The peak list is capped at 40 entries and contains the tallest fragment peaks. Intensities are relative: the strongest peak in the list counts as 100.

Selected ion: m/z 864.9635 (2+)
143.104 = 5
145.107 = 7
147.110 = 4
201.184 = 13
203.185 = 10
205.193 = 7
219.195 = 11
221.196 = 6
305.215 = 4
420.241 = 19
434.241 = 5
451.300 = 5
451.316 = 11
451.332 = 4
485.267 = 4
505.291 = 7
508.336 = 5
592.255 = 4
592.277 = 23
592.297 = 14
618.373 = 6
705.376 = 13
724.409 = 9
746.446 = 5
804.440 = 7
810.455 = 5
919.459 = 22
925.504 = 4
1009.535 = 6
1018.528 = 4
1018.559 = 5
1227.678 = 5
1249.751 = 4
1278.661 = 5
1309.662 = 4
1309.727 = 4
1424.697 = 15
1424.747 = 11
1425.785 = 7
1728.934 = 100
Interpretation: [iTRAQ8plex]-DGDIVDVMEK[iTRAQ8plex]
ID confidence: confident
Other contenders: n/a
Modifications: an iTRAQ 8-plex tag on the N-terminus and an iTRAQ 8-plex tag on K10; Theoretical neutral mass: 1727.9225 Da; Cleavages seen: 7 of 9; Taxon: Felis catus; Neutral mass: 1727.912 Da
Fragment ions:
143.104 = 5 ?
145.107 = 7 ?
147.110 = 4 ?
201.184 = 13 ?
203.185 = 10 ?
205.193 = 7 ?
219.195 = 11 ?
221.196 = 6 ?
305.215 = 4 tag ion
420.241 = 19 b1
434.241 = 5 ?
451.300 = 5 ?
451.316 = 11 y1
451.332 = 4 ?
485.267 = 4 ?
505.291 = 7 ?
508.336 = 5 ?
592.255 = 4 ?
592.277 = 23 ?
592.297 = 14 b3
618.373 = 6 ?
705.376 = 13 b4
724.409 = 9 ?
746.446 = 5 ?
804.440 = 7 b5
810.455 = 5 y4
919.459 = 22 b6
925.504 = 4 y5
1009.535 = 6 ?
1018.528 = 4 b7
1018.559 = 5 ?
1227.678 = 5 ?
1249.751 = 4 ?
1278.661 = 5 ?
1309.662 = 4 ?
1309.727 = 4 ?
1424.697 = 15 ?
1424.747 = 11 ?
1425.785 = 7 ?
1728.934 = 100 prec

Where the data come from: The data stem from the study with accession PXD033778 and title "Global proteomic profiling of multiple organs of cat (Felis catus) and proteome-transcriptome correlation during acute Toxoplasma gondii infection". Biological source: Felis catus. The sample: time: 7 days post-infection. Digestion protease: trypsin. Instrument of acquisition: TripleTOF 5600.